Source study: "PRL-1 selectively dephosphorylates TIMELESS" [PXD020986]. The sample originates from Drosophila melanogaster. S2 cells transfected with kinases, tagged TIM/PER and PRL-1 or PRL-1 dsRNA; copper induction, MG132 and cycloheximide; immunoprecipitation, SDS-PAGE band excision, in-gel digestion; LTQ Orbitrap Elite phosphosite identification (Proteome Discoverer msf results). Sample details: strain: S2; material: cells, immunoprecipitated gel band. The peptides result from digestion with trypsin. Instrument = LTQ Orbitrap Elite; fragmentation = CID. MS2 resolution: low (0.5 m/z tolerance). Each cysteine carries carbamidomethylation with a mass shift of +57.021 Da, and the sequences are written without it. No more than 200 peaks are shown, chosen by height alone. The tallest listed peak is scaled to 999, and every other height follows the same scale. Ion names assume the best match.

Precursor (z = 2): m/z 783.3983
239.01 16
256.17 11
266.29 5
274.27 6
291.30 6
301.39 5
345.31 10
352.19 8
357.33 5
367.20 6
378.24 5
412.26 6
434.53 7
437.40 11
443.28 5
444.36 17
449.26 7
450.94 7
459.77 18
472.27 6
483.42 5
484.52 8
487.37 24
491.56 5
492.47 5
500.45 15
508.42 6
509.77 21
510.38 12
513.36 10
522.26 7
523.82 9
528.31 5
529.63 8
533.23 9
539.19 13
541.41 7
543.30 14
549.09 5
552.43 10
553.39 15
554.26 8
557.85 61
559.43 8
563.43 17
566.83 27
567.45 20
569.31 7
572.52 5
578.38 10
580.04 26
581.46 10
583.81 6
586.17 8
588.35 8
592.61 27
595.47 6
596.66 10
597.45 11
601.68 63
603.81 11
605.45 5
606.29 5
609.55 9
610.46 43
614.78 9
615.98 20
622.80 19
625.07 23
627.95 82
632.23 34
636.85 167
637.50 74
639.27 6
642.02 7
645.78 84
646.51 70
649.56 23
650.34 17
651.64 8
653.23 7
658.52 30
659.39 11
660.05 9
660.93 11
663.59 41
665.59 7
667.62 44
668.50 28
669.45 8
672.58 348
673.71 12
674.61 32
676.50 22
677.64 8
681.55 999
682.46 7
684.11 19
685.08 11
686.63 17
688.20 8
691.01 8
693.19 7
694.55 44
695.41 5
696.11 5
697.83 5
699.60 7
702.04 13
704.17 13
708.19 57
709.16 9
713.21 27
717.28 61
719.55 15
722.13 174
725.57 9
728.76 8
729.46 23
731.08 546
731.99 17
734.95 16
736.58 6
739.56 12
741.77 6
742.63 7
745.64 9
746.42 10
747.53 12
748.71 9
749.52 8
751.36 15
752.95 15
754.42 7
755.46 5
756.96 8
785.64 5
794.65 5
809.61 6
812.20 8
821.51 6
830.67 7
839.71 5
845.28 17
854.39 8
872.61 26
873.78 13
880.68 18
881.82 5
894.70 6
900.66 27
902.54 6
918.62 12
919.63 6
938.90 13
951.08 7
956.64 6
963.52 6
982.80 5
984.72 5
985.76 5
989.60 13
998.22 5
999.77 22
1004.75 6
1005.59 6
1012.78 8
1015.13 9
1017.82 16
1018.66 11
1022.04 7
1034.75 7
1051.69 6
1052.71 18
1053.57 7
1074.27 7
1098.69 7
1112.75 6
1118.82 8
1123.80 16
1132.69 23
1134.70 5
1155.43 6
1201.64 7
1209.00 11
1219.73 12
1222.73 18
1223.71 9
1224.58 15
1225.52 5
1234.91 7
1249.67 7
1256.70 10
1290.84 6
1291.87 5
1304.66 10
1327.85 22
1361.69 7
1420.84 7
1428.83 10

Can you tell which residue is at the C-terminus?
Serine, i.e. S.

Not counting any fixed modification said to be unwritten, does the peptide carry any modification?
No.

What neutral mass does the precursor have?
1564.782 Da, found by subtracting 1.00728 from the m/z and multiplying the difference by 2.

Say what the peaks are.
{"872.61": "y9", "1327.85": "y14", "694.55": "b7", "1132.69": "b11", "645.78": "b13++ +SA", "681.55": "b14++ +A", "731.08": "b15++ +V", "676.50": "b7-H2O", "900.66": "b9-H2O", "636.85": "b13-H2O++", "672.58": "b14-H2O++", "722.13": "b15-H2O++", "677.64": "b7-H2O iso1", "695.41": "b7 iso1", "873.78": "y9 iso1"}

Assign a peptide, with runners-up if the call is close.
  HTATGIISHVDSAAVS | 99%

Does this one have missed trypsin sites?
None.

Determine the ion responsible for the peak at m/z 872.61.
Peak m/z 872.61 -> y9: the last 9 residues (SHVDSAAVS), charge 1+.

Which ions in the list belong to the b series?
b7, b11, b13, b14 and b15.

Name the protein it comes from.
Period circadian protein (per, P07663), residues 395 to 410.